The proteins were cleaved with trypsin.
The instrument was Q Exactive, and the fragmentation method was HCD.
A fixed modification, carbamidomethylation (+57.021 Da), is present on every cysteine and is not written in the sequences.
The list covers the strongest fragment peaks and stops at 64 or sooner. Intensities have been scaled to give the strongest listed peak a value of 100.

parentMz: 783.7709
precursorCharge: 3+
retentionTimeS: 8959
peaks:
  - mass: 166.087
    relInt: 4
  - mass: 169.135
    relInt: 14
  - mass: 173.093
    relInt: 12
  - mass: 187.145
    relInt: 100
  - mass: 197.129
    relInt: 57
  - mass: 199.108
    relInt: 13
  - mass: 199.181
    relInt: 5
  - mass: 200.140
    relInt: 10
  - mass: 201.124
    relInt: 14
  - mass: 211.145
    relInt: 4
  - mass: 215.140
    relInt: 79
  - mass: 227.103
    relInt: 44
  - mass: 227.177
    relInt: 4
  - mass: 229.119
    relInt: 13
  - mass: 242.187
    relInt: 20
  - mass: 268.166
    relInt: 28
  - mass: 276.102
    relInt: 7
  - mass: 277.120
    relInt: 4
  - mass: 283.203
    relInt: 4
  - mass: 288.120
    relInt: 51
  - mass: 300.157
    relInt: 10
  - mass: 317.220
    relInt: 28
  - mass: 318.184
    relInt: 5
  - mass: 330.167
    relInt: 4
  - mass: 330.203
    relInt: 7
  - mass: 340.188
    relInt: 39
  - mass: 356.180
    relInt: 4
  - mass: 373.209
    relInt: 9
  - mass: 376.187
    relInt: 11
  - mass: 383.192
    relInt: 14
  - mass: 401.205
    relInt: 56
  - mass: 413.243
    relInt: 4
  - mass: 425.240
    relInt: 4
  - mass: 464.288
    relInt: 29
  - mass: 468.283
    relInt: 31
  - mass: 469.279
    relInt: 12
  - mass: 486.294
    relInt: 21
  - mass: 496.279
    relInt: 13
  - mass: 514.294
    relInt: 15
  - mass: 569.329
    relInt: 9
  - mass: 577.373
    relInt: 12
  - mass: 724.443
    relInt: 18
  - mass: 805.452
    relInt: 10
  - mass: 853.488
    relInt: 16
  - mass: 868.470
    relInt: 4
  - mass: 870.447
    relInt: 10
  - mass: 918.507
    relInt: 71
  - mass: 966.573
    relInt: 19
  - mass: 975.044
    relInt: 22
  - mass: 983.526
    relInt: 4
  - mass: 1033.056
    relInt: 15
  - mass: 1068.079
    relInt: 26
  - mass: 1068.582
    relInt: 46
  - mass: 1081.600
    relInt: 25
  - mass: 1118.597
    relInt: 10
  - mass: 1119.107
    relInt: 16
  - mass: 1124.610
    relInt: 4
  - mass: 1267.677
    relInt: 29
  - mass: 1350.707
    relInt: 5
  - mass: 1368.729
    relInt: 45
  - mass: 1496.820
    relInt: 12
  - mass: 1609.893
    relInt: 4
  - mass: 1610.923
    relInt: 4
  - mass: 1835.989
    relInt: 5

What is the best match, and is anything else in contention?
LTADLPELKTWDLEFLFGIK
Probability: 0.99

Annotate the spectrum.
317.22  y3 +GIK
464.29  y4 +F
577.37  y5 +L
724.44  y6 +F
853.49  y7 +E
966.57  y8 +L
1081.60  y9 +D
1267.68  y10 +W
1368.73  y11 +T
1609.89  y13 +LK
805.45  y13²⁺
1835.99  y15 +PE
918.51  y15²⁺
975.04  y16²⁺ +L
1068.08  y18²⁺ +AD
1118.60  y19²⁺ +T
215.14  b2 +LT
401.21  b4 +AD
514.29  b5 +L
1496.82  b13
242.19  y2-H2O
1350.71  y11-H2O
197.13  b2-H2O
268.17  b3-H2O
383.19  b4-H2O
496.28  b5-H2O
187.15  a2
373.21  a4
486.29  a5
173.09  int TA
199.11  int PE-CO
201.12  int DL-CO
211.15  int LP
227.10  int PE
229.12  int DL
277.12  int EF
288.12  int TAD
300.16  int ADL
318.18  int LFG
340.19  int LPE
468.28  int PELK
569.33  int PELKT
1068.58  y18²⁺ M+1
1119.11  y19²⁺ M+1

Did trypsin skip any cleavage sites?
1 skipped, after K9.

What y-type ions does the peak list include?
y3, y4, y5, y6, y7, y8, y9, y10, y11, y13, y15, y16, y18 and y19.

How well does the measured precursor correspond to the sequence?
The calculated m/z comes out at 783.7629, for an error of +10.2 ppm.

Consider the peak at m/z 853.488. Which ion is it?
Ion y7 is the peak at m/z 853.488: the last 7 residues (EFLFGIK), charge 1+.